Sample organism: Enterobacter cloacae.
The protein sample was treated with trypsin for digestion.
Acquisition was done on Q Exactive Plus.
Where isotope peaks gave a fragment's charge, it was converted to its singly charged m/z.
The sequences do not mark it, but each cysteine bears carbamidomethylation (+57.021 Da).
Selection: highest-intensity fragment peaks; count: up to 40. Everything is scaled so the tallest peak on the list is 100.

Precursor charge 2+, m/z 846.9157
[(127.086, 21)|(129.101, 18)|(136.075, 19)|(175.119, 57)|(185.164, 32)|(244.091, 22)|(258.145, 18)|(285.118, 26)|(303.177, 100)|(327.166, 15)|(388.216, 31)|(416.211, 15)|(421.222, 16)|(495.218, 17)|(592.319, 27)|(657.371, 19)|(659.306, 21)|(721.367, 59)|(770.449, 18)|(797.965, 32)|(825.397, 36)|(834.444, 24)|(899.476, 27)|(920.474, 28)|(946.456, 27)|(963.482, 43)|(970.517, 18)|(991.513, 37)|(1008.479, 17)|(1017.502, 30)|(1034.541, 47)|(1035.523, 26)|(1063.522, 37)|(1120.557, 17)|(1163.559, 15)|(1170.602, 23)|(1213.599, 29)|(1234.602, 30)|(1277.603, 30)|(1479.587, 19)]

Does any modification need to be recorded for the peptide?
Yes. Present: carbamylation on K12 and oxidation on M13.

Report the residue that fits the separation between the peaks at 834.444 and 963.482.
The separation is 129.038, consistent with glutamate (E) at residue mass 129.043.

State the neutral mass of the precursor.
The value is 1691.817 Da, the product of (m/z − 1.00728) and 2.

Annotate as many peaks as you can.
175.119 = y1, 421.222 = y3, 592.319 = y4, 721.367 = y5, 834.444 = y6, 963.482 = y7, 1034.541 = y8, 1163.559 = y9, 1277.603 = y10, 416.211 = b5, 659.306 = b7, 770.449 = y6-CH4SO, 946.456 = y7-NH3, 1017.502 = y8-NH3, 285.118 = b4-H2O, 388.216 = a5, 258.145 = SGL internal

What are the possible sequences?
ASSGLNEAEIEK(carb)M(ox)VR [probable, 90%]

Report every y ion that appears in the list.
y1, y3, y4, y5, y6, y7, y8, y9 and y10.

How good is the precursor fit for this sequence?
The error is +1.2 ppm relative to the theoretical m/z of 846.9147.